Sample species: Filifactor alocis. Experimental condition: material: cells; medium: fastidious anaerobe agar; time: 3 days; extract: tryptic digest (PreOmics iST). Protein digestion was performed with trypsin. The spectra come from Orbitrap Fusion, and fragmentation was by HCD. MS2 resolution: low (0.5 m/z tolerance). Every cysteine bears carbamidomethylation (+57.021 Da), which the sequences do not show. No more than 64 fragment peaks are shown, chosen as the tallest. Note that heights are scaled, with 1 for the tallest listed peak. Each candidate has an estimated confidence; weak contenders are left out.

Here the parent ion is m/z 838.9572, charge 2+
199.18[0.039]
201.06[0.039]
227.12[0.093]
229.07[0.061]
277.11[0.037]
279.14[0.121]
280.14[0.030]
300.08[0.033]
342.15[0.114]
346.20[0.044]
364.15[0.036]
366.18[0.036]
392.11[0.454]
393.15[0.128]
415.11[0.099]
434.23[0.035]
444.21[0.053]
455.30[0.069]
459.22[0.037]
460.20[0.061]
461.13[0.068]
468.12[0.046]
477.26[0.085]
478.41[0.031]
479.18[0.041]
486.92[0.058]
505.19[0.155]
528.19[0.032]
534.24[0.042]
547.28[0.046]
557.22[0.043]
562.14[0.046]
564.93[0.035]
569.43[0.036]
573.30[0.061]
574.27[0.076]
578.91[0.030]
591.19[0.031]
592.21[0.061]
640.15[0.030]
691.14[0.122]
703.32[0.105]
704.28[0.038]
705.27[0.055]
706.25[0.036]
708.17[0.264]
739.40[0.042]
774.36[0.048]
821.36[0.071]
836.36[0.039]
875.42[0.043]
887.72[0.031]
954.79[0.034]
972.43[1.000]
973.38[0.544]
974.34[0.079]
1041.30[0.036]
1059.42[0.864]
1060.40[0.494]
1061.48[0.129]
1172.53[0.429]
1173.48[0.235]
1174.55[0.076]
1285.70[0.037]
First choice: YDLLLSPTAPNVAFR (firm)
Modified residues: none; Calculated mass: 1675.8934 Da; Error: +3.9 ppm; Share of listed intensity explained: 65%; Bonds covered: 7 of 14; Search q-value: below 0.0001; Source protein: Glutamyl-tRNA(Gln) amidotransferase subunit A (gatA, D6GSC2); Taxon: Filifactor alocis; Observed mass: 1675.900 Da; Residues whose order the peaks leave open: Y1-D2, P7-A9, P10-V12, A13-R15
Annotated peaks:
279.14: b2+
364.15: a3+
392.11: b3+
393.15: y3+
477.26: a4+
505.19: b4+
691.14: y13-H2O++
703.32: y6+
704.28: y6+ 13C
705.27: b6+
972.43: y9+
973.38: y9+ 13C
1059.42: y10+
1060.40: y10+ 13C
1172.53: y11+
1173.48: y11+ 13C
1285.70: y12+